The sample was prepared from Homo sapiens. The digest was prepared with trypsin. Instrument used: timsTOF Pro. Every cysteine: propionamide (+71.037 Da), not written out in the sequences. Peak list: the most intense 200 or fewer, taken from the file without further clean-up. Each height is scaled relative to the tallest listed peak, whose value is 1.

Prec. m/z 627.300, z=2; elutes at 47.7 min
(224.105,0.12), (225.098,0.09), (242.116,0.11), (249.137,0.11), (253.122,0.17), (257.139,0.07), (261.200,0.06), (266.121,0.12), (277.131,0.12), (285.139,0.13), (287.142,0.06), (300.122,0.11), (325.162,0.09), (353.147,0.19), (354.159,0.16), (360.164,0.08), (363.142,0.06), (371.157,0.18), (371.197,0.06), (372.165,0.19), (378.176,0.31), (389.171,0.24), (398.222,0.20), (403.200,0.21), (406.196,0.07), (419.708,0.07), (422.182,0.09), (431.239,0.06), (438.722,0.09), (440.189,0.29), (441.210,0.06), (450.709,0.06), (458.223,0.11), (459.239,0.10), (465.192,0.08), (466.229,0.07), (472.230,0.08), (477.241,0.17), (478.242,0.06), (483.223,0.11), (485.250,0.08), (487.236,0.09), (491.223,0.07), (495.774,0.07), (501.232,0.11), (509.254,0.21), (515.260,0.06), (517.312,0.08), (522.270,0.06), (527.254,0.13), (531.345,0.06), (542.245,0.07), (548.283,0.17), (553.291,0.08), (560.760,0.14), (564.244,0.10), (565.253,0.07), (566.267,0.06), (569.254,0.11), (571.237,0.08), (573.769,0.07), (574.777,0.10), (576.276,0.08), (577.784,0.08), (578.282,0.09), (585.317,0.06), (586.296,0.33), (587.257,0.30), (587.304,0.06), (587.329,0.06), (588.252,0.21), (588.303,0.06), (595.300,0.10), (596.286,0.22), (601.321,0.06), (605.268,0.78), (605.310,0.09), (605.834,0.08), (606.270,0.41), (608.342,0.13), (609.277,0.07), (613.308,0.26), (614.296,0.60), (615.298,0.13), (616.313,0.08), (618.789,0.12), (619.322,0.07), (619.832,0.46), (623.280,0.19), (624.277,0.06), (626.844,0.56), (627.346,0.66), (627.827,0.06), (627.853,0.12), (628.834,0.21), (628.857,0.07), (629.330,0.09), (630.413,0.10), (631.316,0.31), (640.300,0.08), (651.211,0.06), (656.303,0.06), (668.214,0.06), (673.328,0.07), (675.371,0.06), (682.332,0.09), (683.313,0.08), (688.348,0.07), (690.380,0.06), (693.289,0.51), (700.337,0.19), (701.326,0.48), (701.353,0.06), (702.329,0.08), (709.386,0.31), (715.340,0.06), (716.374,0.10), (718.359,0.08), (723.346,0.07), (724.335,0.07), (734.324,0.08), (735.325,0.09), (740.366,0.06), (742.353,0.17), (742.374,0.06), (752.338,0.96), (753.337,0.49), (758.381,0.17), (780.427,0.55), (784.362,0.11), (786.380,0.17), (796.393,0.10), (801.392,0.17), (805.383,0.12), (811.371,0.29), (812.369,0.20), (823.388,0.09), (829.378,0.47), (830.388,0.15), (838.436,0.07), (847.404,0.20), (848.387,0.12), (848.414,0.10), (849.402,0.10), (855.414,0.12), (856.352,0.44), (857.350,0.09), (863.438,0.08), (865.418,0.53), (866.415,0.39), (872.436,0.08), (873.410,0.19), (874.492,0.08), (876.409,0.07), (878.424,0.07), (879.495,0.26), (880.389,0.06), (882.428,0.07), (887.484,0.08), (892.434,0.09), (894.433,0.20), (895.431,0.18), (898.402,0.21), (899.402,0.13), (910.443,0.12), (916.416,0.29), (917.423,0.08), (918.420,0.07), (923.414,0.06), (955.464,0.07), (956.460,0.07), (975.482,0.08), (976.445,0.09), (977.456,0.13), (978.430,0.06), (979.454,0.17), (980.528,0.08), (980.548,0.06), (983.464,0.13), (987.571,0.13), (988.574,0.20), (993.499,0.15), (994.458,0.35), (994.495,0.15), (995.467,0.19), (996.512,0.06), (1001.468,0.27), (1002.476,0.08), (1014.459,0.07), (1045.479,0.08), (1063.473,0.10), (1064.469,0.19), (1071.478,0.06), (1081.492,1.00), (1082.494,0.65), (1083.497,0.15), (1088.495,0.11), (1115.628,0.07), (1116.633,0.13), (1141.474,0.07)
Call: ATSEIFHSQSF, high, 99%
Modifications: none
Calculated mass: 1252.5724 Da
Intensity explained: 34%
From protein: Septin-10 (SEPTIN10, Q9P0V9)
Protein positions: 425-435
Organism: Homo sapiens
Order not fixed by the main ion series: A1-T2
Peak assignments: b3-H2O = 242.116, y2 = 253.122, b4-H2O = 371.157, internal-FHS = 372.165, b4 = 389.171, internal-HSQS = 440.189, internal-IFHS = 485.250, b9^2 = 501.232, y5-H2O = 587.257, y5-NH3 = 588.252, y5 = 605.268, y5+i = 606.270, prec-NH3^2 = 618.789, b6-H2O = 631.316, y6-H2O = 734.324, y6 = 752.338, y6+i = 753.337, a7 = 758.381, b7 = 786.380, y7-H2O = 847.404, y7-NH3 = 848.387, y7-H2O+i = 848.414, b8-H2O = 855.414, y7 = 865.418, y7+i = 866.415, b8 = 873.410, y8-H2O = 976.445, y8-NH3 = 977.456, b9-H2O = 983.464, y8 = 994.458, y8+i = 995.467, b9 = 1001.468, b9+i = 1002.476, y9-H2O = 1063.473, y9-NH3 = 1064.469, b10-NH3 = 1071.478, y9 = 1081.492, y9+i = 1082.494, y9+2i = 1083.497, b10 = 1088.495